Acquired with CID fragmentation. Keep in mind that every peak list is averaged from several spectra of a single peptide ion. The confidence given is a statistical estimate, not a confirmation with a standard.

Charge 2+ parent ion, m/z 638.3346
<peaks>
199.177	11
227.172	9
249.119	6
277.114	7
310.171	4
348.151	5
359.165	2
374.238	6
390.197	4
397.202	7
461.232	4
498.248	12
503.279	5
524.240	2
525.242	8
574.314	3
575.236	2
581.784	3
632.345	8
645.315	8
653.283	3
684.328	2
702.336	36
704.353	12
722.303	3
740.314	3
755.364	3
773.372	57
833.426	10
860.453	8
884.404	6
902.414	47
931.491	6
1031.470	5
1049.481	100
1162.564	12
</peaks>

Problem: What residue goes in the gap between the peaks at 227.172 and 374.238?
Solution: Gap: 147.066 | Match: phenylalanine (F) | Residue mass: 147.068

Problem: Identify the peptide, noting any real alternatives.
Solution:
* IIFEAGFTSYK, 99%

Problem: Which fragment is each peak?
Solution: 199.18 is a2 | 227.17 is b2 | 249.12 is FT internal | 277.11 is FE internal | 310.17 is y2 | 348.15 is FEA internal | 374.24 is b3 | 390.20 is IFE internal | 397.20 is y3 | 461.23 is IFEA internal | 498.25 is y4 | 503.28 is b4 | 525.24 is y9²⁺ | 574.31 is b5 | 581.78 is y10²⁺ | 645.32 is y5 | 684.33 is y6-H2O | 702.34 is y6 | 755.36 is y7-H2O | 773.37 is y7 | 884.40 is y8-H2O | 902.41 is y8 | 1031.47 is y9-H2O | 1049.48 is y9 | 1162.56 is y10

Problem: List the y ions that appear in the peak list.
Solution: y2, y3, y4, y5, y6, y7, y8, y9 and y10.